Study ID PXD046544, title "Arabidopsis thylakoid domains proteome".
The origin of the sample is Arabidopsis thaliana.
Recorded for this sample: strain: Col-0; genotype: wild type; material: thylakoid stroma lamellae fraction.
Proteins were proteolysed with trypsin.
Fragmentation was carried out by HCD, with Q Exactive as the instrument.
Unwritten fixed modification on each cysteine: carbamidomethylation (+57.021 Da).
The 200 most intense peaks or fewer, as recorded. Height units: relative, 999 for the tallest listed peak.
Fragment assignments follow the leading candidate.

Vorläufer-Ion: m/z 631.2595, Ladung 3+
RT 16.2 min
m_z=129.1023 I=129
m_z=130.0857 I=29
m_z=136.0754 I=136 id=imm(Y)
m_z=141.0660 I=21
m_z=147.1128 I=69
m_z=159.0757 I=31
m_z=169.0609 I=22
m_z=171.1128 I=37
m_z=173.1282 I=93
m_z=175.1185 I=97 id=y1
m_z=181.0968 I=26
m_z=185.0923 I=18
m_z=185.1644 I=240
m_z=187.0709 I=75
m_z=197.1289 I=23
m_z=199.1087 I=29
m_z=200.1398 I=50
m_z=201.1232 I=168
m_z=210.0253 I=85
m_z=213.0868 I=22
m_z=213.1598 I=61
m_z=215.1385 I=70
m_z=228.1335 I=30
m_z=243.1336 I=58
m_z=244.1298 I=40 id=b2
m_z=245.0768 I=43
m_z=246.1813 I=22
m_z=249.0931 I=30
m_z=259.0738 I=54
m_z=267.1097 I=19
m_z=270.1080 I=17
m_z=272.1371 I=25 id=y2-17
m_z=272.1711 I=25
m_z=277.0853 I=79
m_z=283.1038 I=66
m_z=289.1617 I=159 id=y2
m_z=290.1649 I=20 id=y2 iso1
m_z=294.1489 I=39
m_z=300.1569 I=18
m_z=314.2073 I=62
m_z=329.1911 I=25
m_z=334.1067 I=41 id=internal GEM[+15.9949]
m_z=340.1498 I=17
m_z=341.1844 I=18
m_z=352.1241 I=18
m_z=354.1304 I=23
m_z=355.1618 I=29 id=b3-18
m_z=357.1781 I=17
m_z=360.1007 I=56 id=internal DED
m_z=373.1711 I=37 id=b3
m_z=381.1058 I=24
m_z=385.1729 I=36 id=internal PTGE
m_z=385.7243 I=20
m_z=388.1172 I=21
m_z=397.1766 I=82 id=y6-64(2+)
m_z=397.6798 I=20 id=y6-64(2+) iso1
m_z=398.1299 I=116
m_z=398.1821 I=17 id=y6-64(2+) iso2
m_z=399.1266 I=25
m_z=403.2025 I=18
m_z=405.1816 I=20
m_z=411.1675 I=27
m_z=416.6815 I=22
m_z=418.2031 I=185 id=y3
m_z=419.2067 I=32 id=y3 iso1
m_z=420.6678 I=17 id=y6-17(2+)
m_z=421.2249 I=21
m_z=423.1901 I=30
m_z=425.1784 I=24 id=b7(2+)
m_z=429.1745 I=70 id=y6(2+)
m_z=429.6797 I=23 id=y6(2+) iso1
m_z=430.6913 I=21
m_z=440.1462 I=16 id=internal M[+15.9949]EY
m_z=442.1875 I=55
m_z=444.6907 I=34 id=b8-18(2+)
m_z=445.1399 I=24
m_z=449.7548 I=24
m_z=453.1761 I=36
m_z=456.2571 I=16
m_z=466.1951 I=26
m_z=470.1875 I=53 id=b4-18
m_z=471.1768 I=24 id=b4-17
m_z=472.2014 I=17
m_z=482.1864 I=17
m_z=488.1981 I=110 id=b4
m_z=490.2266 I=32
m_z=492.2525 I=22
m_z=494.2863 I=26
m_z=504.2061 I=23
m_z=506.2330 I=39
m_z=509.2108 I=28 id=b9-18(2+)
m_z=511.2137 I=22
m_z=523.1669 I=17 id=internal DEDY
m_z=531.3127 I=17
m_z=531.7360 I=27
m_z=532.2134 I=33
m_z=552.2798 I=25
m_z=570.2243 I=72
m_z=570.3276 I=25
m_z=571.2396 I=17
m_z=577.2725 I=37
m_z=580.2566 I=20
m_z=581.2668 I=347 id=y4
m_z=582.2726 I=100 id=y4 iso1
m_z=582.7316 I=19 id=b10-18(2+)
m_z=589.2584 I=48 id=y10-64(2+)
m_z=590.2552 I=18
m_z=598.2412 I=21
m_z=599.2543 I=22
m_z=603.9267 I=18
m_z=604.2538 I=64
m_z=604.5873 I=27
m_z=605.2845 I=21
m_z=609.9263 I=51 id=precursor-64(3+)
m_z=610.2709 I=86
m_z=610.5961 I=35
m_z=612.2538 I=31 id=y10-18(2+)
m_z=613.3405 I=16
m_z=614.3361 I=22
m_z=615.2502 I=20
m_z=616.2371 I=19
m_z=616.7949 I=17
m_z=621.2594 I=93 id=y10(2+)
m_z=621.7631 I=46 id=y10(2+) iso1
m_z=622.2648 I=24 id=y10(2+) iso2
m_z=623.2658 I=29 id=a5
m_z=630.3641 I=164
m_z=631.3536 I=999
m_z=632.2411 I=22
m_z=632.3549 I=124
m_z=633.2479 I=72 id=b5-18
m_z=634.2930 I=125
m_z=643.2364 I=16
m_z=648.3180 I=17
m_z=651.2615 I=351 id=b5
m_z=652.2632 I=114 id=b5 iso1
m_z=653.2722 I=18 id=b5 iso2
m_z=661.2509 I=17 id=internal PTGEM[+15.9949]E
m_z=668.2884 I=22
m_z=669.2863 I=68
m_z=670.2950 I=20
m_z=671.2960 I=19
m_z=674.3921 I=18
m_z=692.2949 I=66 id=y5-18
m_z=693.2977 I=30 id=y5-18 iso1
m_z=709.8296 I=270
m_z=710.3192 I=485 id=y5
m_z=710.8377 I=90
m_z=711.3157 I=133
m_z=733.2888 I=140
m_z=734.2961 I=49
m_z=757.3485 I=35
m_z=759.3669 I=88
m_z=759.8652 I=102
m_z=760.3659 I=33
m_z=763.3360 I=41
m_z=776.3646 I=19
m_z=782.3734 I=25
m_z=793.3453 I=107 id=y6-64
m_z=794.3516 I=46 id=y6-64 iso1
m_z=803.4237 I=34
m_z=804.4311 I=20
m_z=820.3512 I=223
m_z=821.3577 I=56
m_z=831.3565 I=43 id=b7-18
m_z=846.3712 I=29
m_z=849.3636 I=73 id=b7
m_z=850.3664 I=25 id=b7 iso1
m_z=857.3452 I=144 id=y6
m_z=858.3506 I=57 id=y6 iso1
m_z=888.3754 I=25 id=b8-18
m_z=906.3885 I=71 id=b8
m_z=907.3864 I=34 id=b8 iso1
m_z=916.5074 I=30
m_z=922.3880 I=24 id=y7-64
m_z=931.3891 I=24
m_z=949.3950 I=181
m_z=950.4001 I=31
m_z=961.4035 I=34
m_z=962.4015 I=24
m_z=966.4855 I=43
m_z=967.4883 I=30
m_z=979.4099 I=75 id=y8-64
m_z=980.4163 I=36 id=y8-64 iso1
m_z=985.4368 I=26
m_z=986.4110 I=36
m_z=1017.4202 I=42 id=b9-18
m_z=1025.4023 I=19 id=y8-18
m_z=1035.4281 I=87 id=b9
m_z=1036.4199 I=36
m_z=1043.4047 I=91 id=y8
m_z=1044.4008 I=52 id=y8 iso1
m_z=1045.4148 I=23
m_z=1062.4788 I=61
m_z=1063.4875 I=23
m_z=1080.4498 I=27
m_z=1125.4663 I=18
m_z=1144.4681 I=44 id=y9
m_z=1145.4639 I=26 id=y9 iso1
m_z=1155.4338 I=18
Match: KDEDYPTGEM[+15.9949]EYENR (high)
Molecular formula: C78H114N20O33S | Calculated mass: 1890.7578 Da | Bond coverage: 13 of 14 | From protein: Serine protease SPPA, chloroplastic (SPPA, Q9C9C0) | Protein positions: 87-101 | Organism: Arabidopsis thaliana | Neutral mass: 1890.757 Da | Residues the ladder does not order: K1-D2